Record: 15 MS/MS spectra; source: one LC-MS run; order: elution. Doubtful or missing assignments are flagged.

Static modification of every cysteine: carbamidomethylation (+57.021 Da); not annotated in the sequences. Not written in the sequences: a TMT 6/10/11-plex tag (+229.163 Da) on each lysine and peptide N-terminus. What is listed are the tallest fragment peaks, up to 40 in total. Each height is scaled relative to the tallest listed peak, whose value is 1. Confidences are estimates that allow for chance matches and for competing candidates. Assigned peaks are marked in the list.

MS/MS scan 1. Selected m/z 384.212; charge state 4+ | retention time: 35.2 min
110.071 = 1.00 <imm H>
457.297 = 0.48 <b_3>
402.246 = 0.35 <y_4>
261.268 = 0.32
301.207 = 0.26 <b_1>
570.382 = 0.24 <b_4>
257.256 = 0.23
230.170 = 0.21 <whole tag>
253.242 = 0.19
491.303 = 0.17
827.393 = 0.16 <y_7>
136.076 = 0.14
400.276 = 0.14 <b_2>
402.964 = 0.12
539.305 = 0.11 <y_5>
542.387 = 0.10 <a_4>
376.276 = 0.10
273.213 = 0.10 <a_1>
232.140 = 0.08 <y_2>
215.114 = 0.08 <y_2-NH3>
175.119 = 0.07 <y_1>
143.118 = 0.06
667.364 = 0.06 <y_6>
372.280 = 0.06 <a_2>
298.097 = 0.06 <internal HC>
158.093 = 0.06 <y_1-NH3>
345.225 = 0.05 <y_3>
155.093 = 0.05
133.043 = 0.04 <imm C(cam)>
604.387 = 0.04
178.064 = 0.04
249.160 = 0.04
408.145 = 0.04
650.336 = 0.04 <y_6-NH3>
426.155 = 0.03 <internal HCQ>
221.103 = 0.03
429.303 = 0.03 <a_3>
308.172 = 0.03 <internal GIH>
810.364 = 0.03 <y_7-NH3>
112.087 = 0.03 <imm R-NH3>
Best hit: AVGIHCQHGIGR, probability 99%
Theoretical neutral mass: 1532.8197 Da | Observed mass: 1532.819 Da

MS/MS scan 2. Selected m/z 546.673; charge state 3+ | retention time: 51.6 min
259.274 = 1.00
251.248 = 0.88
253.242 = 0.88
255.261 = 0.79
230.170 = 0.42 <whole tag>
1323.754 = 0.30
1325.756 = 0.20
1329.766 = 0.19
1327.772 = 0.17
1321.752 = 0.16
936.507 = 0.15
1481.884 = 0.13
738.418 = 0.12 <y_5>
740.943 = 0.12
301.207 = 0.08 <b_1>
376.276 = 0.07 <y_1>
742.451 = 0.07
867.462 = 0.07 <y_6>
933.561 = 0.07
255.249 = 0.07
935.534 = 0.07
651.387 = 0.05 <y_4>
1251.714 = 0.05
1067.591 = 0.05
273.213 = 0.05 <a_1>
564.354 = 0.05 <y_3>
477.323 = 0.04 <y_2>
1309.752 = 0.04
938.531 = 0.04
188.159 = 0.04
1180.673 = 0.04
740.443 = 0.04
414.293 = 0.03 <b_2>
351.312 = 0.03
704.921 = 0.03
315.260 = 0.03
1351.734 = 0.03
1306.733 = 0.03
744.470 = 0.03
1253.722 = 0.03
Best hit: ALKESSSTK, probability 90%
Theoretical neutral mass: 1636.9968 Da | Observed mass: 1636.997 Da

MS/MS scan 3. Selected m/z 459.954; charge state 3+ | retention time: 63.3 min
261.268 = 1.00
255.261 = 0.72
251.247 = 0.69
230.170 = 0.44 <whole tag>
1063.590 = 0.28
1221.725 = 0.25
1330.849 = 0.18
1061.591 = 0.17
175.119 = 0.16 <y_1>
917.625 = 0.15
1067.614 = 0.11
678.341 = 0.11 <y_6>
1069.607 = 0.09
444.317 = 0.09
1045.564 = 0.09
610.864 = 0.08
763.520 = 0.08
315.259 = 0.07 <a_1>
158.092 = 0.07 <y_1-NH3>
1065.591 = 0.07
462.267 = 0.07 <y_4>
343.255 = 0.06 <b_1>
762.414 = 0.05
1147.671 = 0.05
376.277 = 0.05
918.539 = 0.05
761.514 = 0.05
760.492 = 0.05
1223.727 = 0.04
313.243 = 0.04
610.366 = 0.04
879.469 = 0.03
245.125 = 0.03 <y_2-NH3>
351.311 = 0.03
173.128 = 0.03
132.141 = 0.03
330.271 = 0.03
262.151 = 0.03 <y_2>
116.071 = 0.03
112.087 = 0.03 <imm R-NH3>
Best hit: LKSEISSR, probability 90%
Theoretical neutral mass: 1376.8393 Da | Observed mass: 1376.840 Da

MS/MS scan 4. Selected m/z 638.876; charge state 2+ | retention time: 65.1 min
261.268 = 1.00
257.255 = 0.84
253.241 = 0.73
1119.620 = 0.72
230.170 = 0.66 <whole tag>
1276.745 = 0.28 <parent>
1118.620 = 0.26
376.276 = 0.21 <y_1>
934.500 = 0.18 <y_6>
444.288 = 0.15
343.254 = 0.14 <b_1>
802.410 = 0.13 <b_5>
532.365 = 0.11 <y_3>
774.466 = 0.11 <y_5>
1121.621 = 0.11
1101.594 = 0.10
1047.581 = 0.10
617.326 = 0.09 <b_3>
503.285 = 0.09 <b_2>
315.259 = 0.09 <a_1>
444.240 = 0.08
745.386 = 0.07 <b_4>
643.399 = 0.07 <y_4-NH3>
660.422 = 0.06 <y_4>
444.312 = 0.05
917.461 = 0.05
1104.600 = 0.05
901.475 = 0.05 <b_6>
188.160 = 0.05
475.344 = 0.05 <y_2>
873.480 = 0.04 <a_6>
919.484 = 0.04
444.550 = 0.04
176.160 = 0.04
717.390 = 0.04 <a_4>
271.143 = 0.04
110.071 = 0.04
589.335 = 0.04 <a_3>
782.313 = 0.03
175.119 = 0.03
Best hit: ICNQGVK, probability 99%
Theoretical neutral mass: 1275.7375 Da | Observed mass: 1275.737 Da

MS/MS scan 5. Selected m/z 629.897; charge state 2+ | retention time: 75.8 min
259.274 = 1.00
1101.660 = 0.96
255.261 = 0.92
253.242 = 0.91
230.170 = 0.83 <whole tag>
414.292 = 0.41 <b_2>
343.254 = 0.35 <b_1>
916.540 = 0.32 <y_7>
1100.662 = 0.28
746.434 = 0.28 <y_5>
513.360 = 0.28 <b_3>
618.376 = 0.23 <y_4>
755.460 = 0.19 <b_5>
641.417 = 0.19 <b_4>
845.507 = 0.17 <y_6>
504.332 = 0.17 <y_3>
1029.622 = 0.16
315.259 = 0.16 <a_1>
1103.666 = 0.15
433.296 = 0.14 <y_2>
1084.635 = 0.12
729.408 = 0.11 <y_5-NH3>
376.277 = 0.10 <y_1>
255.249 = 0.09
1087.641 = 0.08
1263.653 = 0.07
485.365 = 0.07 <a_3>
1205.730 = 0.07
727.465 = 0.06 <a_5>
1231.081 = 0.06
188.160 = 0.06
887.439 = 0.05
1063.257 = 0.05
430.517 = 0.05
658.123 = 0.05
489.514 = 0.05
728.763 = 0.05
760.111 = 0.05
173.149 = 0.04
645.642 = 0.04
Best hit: LAVQNAGK, probability 99%
Theoretical neutral mass: 1257.7811 Da | Observed mass: 1257.779 Da

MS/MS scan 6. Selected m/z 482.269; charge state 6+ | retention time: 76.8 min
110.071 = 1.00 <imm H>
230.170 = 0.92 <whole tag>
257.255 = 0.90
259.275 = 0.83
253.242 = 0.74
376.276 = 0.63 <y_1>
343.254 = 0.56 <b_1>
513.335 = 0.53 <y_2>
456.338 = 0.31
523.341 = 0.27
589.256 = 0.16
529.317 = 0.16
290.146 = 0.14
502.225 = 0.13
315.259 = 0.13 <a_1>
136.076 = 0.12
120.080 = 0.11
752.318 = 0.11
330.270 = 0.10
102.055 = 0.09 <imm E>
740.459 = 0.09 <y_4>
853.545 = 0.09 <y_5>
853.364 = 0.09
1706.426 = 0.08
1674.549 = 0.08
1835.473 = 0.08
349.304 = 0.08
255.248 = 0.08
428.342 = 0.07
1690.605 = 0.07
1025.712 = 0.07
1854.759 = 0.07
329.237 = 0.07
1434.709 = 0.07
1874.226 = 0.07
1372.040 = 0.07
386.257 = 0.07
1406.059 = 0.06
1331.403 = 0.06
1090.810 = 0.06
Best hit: LVKEPNNQGGNEHCINIHK, probability 90%
Theoretical neutral mass: 2887.5695 Da | Observed mass: 2887.570 Da

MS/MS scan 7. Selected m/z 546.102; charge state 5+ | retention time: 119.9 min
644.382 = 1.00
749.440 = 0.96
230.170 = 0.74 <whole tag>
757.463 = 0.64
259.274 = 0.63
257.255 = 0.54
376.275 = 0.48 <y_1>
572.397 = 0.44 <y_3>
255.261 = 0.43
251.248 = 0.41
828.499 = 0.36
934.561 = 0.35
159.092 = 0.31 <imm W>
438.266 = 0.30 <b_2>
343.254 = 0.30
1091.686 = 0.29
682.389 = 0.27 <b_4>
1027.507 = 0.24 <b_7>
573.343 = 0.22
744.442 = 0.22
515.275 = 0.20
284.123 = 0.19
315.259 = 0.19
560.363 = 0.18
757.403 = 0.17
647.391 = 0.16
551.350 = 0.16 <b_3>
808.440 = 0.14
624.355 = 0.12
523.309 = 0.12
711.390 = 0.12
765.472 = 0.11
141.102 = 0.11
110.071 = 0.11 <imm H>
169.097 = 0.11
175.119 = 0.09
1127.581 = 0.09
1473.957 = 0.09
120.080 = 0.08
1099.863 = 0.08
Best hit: AHLMSEEVPADWDSKPVK, probability 90%
Theoretical neutral mass: 2725.4718 Da | Observed mass: 2725.474 Da

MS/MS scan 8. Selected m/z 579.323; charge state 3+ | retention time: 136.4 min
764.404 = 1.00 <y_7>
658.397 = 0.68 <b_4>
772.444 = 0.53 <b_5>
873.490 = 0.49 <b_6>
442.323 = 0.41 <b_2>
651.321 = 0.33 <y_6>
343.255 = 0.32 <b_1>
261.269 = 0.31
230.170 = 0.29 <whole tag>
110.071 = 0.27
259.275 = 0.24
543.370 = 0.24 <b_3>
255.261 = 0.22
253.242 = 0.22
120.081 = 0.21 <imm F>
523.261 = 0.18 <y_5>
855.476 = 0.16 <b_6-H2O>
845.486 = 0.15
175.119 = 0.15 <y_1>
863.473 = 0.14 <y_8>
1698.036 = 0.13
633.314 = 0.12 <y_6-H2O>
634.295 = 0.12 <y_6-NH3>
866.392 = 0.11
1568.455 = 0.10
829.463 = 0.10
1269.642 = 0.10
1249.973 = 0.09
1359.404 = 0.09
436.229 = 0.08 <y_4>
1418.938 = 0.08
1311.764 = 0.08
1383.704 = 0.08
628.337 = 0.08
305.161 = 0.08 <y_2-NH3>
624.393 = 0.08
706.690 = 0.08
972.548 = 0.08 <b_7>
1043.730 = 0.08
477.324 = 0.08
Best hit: LVTDNTVLQSGGFR, probability 50%; alternatively LVTDNTVIQSGGFR, probability 50%
Observed mass: 1734.947 Da

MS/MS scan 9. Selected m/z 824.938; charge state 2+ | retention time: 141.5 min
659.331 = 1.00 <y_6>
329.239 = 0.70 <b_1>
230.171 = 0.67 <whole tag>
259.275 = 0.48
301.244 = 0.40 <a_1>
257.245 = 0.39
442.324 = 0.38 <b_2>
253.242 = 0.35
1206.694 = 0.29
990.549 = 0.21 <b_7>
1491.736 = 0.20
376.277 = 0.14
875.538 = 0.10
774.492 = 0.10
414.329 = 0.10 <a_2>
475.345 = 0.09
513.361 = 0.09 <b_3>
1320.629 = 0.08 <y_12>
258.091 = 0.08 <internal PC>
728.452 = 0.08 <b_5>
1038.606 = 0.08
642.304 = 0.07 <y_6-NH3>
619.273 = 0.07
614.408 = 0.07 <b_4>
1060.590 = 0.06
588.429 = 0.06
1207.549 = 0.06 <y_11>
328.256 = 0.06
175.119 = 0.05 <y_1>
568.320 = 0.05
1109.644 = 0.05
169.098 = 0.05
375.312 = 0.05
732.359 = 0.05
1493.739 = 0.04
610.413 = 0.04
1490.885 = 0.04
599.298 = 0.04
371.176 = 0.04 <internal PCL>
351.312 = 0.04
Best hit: VLATNFDPCLGGR, probability 99%
Theoretical neutral mass: 1647.8606 Da | Observed mass: 1647.861 Da

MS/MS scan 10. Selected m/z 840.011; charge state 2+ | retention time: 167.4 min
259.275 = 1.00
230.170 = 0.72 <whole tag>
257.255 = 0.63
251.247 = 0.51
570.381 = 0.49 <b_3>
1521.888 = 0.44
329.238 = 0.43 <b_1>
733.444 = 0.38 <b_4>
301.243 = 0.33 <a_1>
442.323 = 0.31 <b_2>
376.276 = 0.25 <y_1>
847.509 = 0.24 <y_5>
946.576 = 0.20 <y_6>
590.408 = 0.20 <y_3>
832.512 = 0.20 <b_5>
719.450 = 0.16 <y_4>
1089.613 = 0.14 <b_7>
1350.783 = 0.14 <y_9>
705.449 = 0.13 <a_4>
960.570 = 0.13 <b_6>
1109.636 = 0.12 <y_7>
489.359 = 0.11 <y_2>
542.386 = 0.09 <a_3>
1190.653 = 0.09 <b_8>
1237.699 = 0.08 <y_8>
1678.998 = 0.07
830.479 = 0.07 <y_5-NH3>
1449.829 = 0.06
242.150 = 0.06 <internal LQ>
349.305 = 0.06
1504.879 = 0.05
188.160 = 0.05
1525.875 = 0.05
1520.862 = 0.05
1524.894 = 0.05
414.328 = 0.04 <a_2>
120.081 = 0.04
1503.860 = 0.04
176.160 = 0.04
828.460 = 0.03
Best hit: VLQYVQETLK, probability 99%
Theoretical neutral mass: 1678.0071 Da | Observed mass: 1678.007 Da

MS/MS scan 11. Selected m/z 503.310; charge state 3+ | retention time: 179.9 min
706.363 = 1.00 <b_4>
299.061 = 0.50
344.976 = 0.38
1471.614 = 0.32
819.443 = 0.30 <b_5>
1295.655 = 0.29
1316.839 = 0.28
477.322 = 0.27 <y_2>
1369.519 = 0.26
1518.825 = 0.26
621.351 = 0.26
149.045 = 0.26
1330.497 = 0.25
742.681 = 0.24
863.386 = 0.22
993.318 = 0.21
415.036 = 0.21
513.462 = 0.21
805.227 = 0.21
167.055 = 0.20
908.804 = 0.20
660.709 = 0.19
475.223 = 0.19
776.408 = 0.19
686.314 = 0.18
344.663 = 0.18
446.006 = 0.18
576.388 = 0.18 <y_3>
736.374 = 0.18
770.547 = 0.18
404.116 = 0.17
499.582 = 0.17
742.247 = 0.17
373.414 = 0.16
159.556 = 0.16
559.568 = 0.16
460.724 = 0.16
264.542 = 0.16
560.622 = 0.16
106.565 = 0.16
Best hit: DFVDLIVTK, probability 95%
Theoretical neutral mass: 1506.9063 Da | Observed mass: 1506.908 Da

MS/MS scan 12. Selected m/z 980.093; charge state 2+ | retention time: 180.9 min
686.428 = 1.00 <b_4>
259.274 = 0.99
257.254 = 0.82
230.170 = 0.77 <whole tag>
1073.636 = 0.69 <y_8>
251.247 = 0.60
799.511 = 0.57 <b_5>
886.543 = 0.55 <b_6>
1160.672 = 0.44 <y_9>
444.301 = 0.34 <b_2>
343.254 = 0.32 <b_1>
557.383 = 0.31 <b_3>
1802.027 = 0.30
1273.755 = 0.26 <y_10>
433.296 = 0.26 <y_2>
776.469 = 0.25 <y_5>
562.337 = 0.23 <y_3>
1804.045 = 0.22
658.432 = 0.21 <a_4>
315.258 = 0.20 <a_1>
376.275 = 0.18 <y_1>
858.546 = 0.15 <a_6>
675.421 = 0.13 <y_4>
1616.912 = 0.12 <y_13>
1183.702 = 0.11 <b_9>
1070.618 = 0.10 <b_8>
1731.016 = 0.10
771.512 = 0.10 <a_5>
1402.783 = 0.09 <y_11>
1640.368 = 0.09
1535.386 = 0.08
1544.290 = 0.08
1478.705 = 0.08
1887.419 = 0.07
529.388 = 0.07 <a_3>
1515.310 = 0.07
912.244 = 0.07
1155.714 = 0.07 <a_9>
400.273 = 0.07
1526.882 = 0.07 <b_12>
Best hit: LTLELSPSITLEGK, probability 99%
Theoretical neutral mass: 1958.1705 Da | Observed mass: 1958.171 Da

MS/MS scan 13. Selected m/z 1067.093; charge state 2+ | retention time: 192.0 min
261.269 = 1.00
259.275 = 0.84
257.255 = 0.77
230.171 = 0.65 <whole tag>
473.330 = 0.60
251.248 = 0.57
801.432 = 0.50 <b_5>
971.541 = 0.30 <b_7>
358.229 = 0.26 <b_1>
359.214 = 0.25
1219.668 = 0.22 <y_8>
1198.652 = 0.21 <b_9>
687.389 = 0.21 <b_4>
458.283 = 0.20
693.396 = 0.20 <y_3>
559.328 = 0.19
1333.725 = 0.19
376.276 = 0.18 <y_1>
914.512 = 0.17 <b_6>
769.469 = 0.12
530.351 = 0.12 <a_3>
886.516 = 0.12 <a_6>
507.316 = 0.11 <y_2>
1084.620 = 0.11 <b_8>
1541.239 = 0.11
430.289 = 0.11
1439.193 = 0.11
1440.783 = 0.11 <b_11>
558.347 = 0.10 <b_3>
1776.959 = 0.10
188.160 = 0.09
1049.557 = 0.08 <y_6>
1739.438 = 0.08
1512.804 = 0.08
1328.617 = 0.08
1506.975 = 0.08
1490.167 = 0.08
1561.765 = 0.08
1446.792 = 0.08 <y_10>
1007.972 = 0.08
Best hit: QSLENIGLNIEWMK, probability 99%
Theoretical neutral mass: 2132.1706 Da | Observed mass: 2132.171 Da

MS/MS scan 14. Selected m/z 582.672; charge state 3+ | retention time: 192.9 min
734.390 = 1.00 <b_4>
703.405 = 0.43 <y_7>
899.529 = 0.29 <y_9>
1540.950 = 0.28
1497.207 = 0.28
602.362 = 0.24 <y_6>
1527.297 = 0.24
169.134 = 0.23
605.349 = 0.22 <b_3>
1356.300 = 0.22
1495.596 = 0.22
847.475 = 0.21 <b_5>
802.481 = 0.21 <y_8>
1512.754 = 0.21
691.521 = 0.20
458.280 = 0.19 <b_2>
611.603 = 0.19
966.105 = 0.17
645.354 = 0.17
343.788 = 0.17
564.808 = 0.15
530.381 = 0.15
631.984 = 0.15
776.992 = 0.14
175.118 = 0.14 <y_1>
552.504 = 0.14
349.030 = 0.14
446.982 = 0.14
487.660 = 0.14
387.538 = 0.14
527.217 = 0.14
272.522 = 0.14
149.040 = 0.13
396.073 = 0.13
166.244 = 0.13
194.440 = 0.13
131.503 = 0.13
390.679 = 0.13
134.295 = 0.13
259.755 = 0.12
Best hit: DLFEIPVTGLGVTR, probability 99%
Theoretical neutral mass: 1744.9926 Da | Observed mass: 1744.994 Da

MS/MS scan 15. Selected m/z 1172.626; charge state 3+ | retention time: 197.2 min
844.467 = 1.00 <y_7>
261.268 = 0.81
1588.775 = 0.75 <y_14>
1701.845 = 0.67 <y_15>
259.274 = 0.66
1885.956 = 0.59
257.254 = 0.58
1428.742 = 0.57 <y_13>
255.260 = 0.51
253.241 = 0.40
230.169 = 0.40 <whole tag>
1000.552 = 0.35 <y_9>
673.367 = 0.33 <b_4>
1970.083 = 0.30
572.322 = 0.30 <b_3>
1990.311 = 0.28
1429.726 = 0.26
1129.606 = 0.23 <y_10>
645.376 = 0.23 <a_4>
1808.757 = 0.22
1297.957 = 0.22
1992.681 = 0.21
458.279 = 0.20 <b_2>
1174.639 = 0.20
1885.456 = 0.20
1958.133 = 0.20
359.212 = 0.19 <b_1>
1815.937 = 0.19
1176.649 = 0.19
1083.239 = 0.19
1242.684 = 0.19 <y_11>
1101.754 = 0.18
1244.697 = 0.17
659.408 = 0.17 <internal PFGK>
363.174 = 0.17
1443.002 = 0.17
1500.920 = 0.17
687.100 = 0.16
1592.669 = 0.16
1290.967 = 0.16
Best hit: EVNTPFGKPSDALICGEIEGVPCVLLSR, probability 90%
Theoretical neutral mass: 3514.8570 Da | Observed mass: 3514.856 Da

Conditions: Sampled organism(s): Mytilus galloprovincialis. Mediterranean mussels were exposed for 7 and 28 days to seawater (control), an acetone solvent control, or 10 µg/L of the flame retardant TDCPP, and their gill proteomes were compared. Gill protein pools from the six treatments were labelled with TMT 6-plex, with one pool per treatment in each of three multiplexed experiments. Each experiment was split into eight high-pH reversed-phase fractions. Sample conditions: run type: fraction series; material: gills; mixed conditions: control, solvent control (acetone) and TDCPP 10 µg/L at 7 and 28 days; extract: high pH reversed-phase peptide fraction; fraction: fraction 6. Digestion enzyme: trypsin. The instrument used was LTQ Orbitrap Elite.